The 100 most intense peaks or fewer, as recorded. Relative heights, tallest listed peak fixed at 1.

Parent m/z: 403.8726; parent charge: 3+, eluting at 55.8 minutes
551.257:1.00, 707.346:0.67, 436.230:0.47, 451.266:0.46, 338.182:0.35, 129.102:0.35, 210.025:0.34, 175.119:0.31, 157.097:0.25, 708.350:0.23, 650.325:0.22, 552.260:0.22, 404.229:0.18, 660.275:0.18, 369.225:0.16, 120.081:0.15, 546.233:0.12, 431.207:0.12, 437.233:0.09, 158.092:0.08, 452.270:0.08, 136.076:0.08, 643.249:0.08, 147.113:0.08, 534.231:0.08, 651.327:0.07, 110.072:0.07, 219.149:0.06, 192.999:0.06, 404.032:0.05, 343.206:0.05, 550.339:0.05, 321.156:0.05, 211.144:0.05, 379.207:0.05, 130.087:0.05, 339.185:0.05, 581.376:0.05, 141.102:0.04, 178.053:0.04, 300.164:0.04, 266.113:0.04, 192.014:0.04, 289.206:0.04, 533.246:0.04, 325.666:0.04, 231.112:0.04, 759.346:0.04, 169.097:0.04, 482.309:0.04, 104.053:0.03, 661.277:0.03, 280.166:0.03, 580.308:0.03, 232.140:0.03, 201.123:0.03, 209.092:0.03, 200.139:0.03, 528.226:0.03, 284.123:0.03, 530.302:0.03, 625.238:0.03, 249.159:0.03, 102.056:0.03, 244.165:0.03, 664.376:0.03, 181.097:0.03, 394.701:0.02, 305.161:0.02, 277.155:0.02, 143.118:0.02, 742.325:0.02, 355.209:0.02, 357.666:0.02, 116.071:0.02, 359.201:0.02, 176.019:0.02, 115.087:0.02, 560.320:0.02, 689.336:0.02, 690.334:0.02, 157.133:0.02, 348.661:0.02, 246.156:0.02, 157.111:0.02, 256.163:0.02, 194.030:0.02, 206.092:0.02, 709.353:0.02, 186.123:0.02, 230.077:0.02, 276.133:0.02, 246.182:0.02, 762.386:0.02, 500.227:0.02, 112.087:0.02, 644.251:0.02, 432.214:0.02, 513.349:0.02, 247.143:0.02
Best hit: KGGGMDNVLYR, 99%
Monoisotopic mass: 1208.5972 Da
Protein: Cytochrome c oxidase subunit 7A1, mitochondrial (Cox7a1, P56392)
Location: 44-54
Species: Mus musculus
Peptide ends: one end was not made by the enzyme
Stretches of unproven order: K1-G2
Assignments: 104.05 Imm-M | 112.09 Imm-R-17 | 136.08 Imm-Y | 158.09 y1-17 | 169.10 b2-17 | 175.12 y1 | 186.12 b2 | 300.16 b4 | 321.16 y2-17 | 338.18 y2 | 339.19 y2 iso1 | 431.21 b5 | 432.21 b5 iso1 | 451.27 y3 | 452.27 y3 iso1 | 528.23 b6-18 | 546.23 b6 | 550.34 y4 | 643.25 b7-17 | 644.25 b7-17 iso1 | 660.28 b7 | 661.28 b7 iso1 | 664.38 y5 | 742.33 b8-17 | 759.35 b8

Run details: The sample analysed here came from Mus musculus. Conditions of this sample: genotype: wild type; material: heart; extract: integral membrane fraction (carbonate-extracted); time: adult. The protease used was trypsin.